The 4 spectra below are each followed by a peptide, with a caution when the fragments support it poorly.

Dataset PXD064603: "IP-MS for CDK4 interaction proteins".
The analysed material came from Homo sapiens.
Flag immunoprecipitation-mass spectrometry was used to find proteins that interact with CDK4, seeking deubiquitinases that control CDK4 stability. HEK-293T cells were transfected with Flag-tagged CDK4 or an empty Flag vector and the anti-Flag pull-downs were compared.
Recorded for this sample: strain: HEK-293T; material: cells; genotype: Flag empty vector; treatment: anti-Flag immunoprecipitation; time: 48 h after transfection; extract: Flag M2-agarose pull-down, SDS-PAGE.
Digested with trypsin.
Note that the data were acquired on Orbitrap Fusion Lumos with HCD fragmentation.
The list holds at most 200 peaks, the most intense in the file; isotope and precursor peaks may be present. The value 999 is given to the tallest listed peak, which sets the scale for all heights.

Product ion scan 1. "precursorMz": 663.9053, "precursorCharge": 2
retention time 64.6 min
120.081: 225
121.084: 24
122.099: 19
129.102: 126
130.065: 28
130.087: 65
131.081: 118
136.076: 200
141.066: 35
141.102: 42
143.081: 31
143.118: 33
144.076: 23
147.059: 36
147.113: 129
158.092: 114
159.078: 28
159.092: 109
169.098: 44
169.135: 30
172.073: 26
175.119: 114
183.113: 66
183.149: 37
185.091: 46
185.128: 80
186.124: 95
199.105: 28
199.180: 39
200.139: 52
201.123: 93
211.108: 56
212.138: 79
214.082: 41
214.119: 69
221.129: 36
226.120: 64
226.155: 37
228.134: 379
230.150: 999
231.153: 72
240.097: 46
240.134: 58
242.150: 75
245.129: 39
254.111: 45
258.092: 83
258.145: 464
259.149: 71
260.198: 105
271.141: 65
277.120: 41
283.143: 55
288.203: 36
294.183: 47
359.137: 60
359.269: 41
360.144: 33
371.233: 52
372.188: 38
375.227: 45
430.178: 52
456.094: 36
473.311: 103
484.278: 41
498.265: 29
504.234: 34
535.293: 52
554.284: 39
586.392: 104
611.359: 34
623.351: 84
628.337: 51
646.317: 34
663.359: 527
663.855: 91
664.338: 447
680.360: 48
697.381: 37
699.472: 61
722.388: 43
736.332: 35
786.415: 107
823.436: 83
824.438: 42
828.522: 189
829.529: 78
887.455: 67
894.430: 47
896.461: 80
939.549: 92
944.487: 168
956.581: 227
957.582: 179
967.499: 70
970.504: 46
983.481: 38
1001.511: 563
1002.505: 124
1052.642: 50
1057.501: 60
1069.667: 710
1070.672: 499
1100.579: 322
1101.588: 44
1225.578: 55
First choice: [+57.0215]-TVLQELINVLK
How sure: 75%
Alternative assignments: other 25%
Peaks accounted for: y1-18 at 129.102, y1-17 at 130.087, a1 at 131.081, y1 at 147.113, b1 at 159.078, a2 at 230.150, a2 iso1 at 231.153, b2-18 at 240.134, b2 at 258.145, b2 iso1 at 259.149, y2 at 260.198, y3 at 359.269, b3 at 371.233, y4 at 473.311, int LQEL at 484.278, y5 at 586.392, b5 at 628.337, y6 at 699.472, y7 at 828.522, y7 iso1 at 829.529, y8-17 at 939.549, y8 at 956.581, y8 iso1 at 957.582, y9-17 at 1052.642, y9 at 1069.667, y9 iso1 at 1070.672

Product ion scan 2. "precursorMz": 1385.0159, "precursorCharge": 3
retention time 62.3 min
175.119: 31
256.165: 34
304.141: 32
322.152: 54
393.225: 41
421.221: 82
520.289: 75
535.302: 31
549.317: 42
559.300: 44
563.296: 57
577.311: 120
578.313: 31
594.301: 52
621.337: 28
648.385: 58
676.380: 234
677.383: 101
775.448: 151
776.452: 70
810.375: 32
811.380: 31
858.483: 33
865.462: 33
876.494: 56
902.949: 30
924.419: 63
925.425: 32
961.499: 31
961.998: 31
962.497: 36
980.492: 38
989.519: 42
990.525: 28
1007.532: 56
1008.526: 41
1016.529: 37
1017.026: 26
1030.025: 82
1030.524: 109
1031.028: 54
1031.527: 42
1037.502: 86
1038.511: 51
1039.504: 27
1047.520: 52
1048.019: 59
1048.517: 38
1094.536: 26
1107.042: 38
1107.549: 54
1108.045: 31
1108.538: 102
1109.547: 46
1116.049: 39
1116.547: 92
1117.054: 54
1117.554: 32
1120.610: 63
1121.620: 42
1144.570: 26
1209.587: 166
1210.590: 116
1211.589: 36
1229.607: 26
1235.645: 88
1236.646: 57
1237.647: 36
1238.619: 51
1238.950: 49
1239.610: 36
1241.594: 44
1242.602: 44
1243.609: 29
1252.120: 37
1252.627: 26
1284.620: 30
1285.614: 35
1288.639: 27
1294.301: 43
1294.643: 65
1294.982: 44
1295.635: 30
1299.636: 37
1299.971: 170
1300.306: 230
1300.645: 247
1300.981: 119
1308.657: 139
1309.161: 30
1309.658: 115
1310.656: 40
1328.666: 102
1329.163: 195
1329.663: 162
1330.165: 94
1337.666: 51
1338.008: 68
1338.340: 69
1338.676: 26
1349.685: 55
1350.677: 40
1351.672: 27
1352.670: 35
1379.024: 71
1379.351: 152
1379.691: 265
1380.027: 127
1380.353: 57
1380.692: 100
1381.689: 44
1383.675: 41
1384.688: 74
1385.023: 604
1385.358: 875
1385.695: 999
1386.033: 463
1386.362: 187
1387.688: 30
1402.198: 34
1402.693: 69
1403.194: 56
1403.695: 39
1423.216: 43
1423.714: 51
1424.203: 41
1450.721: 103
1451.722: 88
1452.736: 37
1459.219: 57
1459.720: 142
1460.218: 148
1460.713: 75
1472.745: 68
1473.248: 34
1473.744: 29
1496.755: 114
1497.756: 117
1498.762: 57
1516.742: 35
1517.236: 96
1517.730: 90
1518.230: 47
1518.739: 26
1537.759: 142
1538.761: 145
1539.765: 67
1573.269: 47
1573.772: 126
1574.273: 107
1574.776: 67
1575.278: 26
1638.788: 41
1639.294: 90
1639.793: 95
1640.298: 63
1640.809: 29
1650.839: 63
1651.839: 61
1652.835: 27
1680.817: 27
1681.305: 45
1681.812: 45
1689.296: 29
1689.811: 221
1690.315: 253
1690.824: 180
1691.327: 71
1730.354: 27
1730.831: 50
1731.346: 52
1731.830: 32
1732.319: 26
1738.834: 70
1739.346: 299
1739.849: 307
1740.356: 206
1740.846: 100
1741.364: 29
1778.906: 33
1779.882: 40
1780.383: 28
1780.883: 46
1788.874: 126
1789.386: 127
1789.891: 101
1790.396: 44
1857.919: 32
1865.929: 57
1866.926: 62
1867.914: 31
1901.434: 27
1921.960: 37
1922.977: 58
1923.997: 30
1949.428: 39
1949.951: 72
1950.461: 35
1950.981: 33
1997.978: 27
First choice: AALPSHVVTMLDNFPTN[+0.9840]LHPMSQLSAAVTALNSESNFAR
How sure: 80%
Alternative assignments: other 20%
Peaks accounted for: y1 at 175.119, b3 at 256.165, int PSH-18 at 304.141, int PSH at 322.152, y3 at 393.225, int PSHV at 421.221, int PSHVV at 520.289, a6 at 549.317, b6-18 at 559.300, b6 at 577.311, b6 iso1 at 578.313, y5 at 594.301, int PSHVVT at 621.337, a7 at 648.385, b7 at 676.380, b7 iso1 at 677.383, b8 at 775.448, b8 iso1 at 776.452, y7 at 810.375, y7 iso1 at 811.380, b9-18 at 858.483, b9 at 876.494, y8 at 924.419, y8 iso1 at 925.425, b10-18 at 989.519, b10-18 iso1 at 990.525, b10 at 1007.532, b10 iso1 at 1008.526, y9 at 1037.502, y9 iso1 at 1038.511, y20^2+ at 1047.520, y20^2+ iso1 at 1048.019, y20^2+ iso2 at 1048.517, y21-18^2+ at 1107.042, y21-18^2+ iso1 at 1107.549, y21-18^2+ iso2 at 1108.045, y10 at 1108.538, y10 iso1 at 1109.547, y21^2+ at 1116.049, y21^2+ iso1 at 1116.547, y21^2+ iso2 at 1117.054, y21^2+ iso3 at 1117.554, b11 at 1120.610, b11 iso1 at 1121.620, b21^2+ at 1144.570, y11 at 1209.587, y11 iso1 at 1210.590, y11 iso2 at 1211.589, b12 at 1235.645, b12 iso1 at 1236.646, b12 iso2 at 1237.647, b23^2+ at 1252.120, b23^2+ iso1 at 1252.627, b24-18^2+ at 1299.636, y36^3+ at 1299.971, y36^3+ iso1 at 1300.306, y36^3+ iso2 at 1300.645, y36^3+ iso3 at 1300.981, y12 at 1308.657, y12 iso1 at 1309.658, y12 iso2 at 1310.656, y25^2+ at 1329.163, y25^2+ iso1 at 1329.663, y25^2+ iso2 at 1330.165, y37^3+ at 1337.666, y37^3+ iso1 at 1338.008, y37^3+ iso2 at 1338.340, y37^3+ iso3 at 1338.676, b13 at 1349.685, b13 iso1 at 1350.677, b13 iso2 at 1351.672, b13 iso3 at 1352.670, precursor-18^3+ at 1379.024, precursor-18^3+ iso1 at 1379.351, precursor-18^3+ iso2 at 1379.691, precursor-18^3+ iso3 at 1380.027, precursor^3+ at 1385.023, precursor^3+ iso1 at 1385.358, precursor^3+ iso2 at 1385.695, precursor^3+ iso3 at 1386.033, b26^2+ at 1387.688, y26^2+ at 1402.693, y26^2+ iso1 at 1403.194, y26^2+ iso2 at 1403.695, b27^2+ at 1423.216, b27^2+ iso1 at 1423.714, y14 at 1450.721, y14 iso1 at 1451.722, y14 iso2 at 1452.736, y27^2+ at 1459.720, y27^2+ iso1 at 1460.218, y27^2+ iso2 at 1460.713, b28^2+ at 1472.745, b28^2+ iso1 at 1473.248, b28^2+ iso2 at 1473.744, b14 at 1496.755, b14 iso1 at 1497.756, b14 iso2 at 1498.762, y28^2+ at 1517.236, y28^2+ iso1 at 1517.730, y28^2+ iso2 at 1518.230, y28^2+ iso3 at 1518.739, y15 at 1537.759, y15 iso1 at 1538.761, y15 iso2 at 1539.765, y29^2+ at 1573.772, y29^2+ iso1 at 1574.273, y29^2+ iso2 at 1574.776, y29^2+ iso3 at 1575.278, y30^2+ at 1639.294, y30^2+ iso1 at 1639.793, y30^2+ iso2 at 1640.298, y30^2+ iso3 at 1640.809, y16 at 1650.839, y16 iso1 at 1651.839, y16 iso2 at 1652.835, y31-18^2+ at 1680.817, y31-18^2+ iso1 at 1681.305, y31-18^2+ iso2 at 1681.812, y31^2+ at 1689.811, y31^2+ iso1 at 1690.315, y31^2+ iso2 at 1690.824, y31^2+ iso3 at 1691.327, y32-18^2+ at 1730.354, y32-17^2+ at 1730.831, y32-17^2+ iso1 at 1731.346, y32^2+ at 1739.346, y32^2+ iso1 at 1739.849, y32^2+ iso2 at 1740.356, y32^2+ iso3 at 1740.846, y17 at 1778.906, y33-18^2+ at 1779.882, y33-18^2+ iso1 at 1780.383, y33-18^2+ iso2 at 1780.883, y33^2+ at 1788.874, y33^2+ iso1 at 1789.386, y33^2+ iso2 at 1789.891, y33^2+ iso3 at 1790.396, y18 at 1865.929, y18 iso1 at 1866.926, y18 iso2 at 1867.914, b18 at 1922.977, y36^2+ at 1949.428

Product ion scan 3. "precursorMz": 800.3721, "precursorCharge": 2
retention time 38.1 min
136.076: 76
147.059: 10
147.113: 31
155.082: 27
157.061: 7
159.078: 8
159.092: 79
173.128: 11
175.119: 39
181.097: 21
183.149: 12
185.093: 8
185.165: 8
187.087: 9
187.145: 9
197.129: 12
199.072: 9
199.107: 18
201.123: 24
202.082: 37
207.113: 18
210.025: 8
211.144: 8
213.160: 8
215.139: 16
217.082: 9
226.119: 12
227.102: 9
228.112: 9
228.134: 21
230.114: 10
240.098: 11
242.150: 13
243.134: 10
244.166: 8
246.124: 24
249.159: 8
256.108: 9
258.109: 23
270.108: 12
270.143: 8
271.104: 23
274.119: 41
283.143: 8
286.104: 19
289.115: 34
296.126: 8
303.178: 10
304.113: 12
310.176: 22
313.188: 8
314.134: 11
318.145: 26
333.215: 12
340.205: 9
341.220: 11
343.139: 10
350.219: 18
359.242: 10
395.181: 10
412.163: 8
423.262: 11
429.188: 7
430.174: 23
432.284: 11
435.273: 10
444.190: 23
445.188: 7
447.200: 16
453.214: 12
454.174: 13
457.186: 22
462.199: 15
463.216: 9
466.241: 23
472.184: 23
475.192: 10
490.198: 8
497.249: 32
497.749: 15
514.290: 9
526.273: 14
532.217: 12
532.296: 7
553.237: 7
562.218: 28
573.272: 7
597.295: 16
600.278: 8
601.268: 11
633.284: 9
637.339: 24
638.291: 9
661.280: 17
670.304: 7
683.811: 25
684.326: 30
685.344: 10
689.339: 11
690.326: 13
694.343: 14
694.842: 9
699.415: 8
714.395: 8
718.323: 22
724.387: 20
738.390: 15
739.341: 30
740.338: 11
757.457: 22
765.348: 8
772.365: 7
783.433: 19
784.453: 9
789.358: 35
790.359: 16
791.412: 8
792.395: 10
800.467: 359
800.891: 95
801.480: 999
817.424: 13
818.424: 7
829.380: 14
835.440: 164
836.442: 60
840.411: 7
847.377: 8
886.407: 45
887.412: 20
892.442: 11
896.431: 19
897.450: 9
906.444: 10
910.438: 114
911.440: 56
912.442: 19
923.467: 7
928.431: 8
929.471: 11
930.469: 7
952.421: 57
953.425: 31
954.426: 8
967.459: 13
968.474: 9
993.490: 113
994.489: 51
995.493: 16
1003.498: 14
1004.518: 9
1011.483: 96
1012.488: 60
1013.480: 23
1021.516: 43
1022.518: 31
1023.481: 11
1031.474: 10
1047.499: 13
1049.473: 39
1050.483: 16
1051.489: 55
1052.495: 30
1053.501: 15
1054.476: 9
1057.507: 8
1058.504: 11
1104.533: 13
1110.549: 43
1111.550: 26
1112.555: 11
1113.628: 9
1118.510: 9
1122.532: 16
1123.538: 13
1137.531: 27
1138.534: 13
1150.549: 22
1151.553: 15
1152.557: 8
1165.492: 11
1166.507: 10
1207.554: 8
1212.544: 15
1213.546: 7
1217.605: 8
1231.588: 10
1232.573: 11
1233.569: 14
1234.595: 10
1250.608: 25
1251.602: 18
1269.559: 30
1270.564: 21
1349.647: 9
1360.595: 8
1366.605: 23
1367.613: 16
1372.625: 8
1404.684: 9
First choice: ESSWVTPESC[+71.0371]LYK
How sure: 70%
Alternative assignments: other 30%
Peaks accounted for: imm(Y) at 136.076, y1 at 147.113, imm(W) at 159.092, b2-18 at 199.072, b2 at 217.082, b3-18 at 286.104, int PES-18 at 296.126, b3 at 304.113, y2 at 310.176, int PES at 314.134, y3 at 423.262, y7-17^2+ at 447.200, a4 at 462.199, b4-18 at 472.184, b4 at 490.198, y4 at 597.295, int PESC[+71.0371]L at 601.268, y11-17^2+ at 683.811, y5 at 684.326, y7 at 910.438, y7 iso1 at 911.440, y7 iso2 at 912.442, y8-18 at 993.490, y8-18 iso1 at 994.489, y8-18 iso2 at 995.493, y8 at 1011.483, y8 iso1 at 1012.488, y9 at 1110.549, y9 iso1 at 1111.550, y9 iso2 at 1112.555

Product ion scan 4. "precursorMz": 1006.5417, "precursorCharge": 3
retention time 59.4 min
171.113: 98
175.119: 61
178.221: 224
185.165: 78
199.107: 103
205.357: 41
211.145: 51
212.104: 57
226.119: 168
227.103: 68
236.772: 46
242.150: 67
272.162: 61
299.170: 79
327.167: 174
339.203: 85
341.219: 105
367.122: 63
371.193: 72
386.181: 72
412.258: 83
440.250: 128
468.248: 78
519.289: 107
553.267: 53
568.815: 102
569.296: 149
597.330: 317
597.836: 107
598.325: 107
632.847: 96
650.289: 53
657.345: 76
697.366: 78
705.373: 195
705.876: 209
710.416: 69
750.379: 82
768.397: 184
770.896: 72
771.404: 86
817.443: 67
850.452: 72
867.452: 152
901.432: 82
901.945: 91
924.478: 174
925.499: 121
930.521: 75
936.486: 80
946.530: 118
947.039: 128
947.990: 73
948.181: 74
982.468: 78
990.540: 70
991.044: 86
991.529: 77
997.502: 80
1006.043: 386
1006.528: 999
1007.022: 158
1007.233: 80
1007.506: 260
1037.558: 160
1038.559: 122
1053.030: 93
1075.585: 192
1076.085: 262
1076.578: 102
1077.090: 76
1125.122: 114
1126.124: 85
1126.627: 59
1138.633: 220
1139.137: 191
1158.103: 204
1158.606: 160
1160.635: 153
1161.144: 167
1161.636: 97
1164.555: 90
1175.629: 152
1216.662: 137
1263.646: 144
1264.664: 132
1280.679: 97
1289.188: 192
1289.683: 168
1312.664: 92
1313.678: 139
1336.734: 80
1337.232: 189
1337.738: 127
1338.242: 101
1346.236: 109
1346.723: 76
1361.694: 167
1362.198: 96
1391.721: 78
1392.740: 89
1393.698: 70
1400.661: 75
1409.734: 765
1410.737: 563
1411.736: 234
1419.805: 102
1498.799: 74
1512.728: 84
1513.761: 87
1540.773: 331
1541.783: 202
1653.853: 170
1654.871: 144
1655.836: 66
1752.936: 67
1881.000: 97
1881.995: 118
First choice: TPQIEQAVGIVGAVIMPHNMYLHSALVK as its M+1 isotope
How sure: 99%
Alternative assignments: none close
Explained intensity: 51%
Protein match: Natural resistance-associated macrophage protein 2 (SLC11A2, P49281)
Location: 250-277
Taxon: Homo sapiens
Order not shown by the fragments: T1-P2, G12-A13, N19-K28
Peaks accounted for: a2 at 171.113, b2 at 199.107, int PQ at 226.119, int QI at 242.150, int SAL at 272.162, a3 at 299.170, b3 at 327.167, int PQI at 339.203, int AVGI at 341.219, int QIE at 371.193, a4 at 412.258, b4 at 440.250, int PQIE at 468.248, b5 at 569.296, y12^2+ at 705.373, y12^2+ iso1 at 705.876, b7-18 at 750.379, b7 at 768.397, y13^2+ at 770.896, y13^2+ iso1 at 771.404, b8 at 867.452, b9 at 924.478, y18^2+ at 990.540, y18^2+ iso1 at 991.044, b10 at 1037.558, b10 iso1 at 1038.559, y20^2+ at 1075.585, y20^2+ iso1 at 1076.085, y20^2+ iso2 at 1076.578, y21^2+ at 1125.122, y22^2+ at 1160.635, y22^2+ iso1 at 1161.144, y22^2+ iso2 at 1161.636, y10 at 1175.629, y24-17^2+ at 1280.679, y24^2+ at 1289.188, y24^2+ iso1 at 1289.683, y11 at 1312.664, y11 iso1 at 1313.678, y25-18^2+ at 1336.734, y25-17^2+ at 1337.232, y25-17^2+ iso1 at 1337.738, y25-17^2+ iso2 at 1338.242, y12-18 at 1391.721, y12 at 1409.734, y12 iso1 at 1410.737, y12 iso2 at 1411.736, y13 at 1540.773, y13 iso1 at 1541.783, y14 at 1653.853, y15 at 1752.936, y17 at 1881.000, y17 iso1 at 1881.995